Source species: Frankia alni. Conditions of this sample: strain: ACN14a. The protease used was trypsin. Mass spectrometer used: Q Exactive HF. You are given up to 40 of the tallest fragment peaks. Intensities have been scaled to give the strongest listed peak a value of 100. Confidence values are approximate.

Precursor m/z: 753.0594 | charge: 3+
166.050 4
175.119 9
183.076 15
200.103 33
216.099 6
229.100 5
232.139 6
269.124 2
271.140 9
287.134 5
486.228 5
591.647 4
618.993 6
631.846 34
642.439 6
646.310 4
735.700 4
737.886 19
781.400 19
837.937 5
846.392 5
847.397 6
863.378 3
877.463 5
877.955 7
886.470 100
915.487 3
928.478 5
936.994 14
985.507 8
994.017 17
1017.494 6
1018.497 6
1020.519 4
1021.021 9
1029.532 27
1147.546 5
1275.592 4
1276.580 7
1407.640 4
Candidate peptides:
#1 AQANTPLSPDGTFAEDRVLVR (confidence 99%)
Formula: C97H157N29O33; Mass error: +2.9 ppm; Explained intensity: 81%; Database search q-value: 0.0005; From protein: DNA-directed RNA polymerase subunit beta (rpoB, Q0RRT0); Observed mass: 2256.156 Da; Stretches of unproven order: A1-Q2, P9-D10, G11-D16, R17-V20
Peak identities: [(175.12, "y1"), (642.44, "y5"), (631.85, "y11^2+"), (737.89, "y13^2+"), (781.40, "y14^2+"), (837.94, "y15^2+"), (886.47, "y16^2+"), (936.99, "y17^2+"), (994.02, "y18^2+"), (1029.53, "y19^2+"), (200.10, "b2"), (271.14, "b3"), (486.23, "b5"), (877.46, "y16-H2O^2+"), (877.96, "y16-NH3^2+"), (928.48, "y17-NH3^2+"), (985.51, "y18-NH3^2+"), (1021.02, "y19-NH3^2+"), (183.08, "b2-NH3"), (216.10, "int NT"), (269.12, "int ANT-H2O"), (287.13, "int ANT")]